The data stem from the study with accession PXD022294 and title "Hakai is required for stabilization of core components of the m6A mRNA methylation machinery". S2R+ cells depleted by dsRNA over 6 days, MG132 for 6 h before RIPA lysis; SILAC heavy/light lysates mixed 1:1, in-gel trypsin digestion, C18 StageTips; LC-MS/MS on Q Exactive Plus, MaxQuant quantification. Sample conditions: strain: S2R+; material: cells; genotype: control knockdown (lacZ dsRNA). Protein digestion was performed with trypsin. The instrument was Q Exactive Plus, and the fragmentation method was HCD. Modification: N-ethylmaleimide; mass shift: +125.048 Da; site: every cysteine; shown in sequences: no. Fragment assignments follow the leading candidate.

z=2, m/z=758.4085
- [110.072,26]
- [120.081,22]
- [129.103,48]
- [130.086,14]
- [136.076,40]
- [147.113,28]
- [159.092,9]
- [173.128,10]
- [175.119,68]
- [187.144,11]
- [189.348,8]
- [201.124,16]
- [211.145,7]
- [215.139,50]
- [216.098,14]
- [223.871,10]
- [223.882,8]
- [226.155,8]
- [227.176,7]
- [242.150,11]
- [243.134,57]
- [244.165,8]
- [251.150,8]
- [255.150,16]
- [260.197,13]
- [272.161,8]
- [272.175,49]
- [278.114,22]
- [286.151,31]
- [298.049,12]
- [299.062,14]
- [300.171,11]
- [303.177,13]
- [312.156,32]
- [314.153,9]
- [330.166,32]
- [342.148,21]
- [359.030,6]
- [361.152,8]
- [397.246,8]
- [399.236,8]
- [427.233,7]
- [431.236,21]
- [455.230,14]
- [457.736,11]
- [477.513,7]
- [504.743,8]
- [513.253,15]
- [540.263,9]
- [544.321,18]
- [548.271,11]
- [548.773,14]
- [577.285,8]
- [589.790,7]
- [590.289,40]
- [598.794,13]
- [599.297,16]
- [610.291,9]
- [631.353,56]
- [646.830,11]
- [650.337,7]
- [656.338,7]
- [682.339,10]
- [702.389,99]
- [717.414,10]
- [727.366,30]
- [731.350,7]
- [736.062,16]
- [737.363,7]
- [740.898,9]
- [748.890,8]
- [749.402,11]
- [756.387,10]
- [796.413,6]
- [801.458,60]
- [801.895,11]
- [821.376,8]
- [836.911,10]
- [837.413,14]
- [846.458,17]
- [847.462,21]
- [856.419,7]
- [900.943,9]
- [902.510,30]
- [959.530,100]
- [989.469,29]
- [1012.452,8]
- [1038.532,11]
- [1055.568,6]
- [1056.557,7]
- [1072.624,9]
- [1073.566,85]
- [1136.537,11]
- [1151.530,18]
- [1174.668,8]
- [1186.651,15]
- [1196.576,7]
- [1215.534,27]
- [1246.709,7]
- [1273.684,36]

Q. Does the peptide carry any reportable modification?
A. No, there is none to report.

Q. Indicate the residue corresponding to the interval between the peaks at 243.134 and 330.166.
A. That is a gap of 87.032, so it matches serine (S) (residue mass 87.032).

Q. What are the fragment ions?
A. y1 +R (175.119) | y2 +Q (303.177) | y3 +Q (431.236) | y4 +L (544.321) | y5 +S (631.353) | y6 +A (702.389) | y7 +V (801.458) | y8 +T (902.510) | y9 +G (959.530) | y10 +N (1073.566) | y11 +L (1186.651) | y12 +S (1273.684) | b2 +IE (243.134) | b3 +S (330.166) | y2-NH3 (286.151) | y10-H2O (1055.568) | b3-H2O (312.156) | b5-NH3 (540.263) | b8-H2O (796.413) | a2 (215.139) | p-H2O(2+) (749.402) | int. SL-CO (173.128) | int. SL (201.124) | int. LQ (242.150) | int. TVA (272.161)

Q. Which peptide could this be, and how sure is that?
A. IESLNGTVASLQQR 99%

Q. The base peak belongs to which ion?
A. You are looking at y9 at m/z 959.530, which corresponds to the last 9 residues (GTVASLQQR), charge 1+.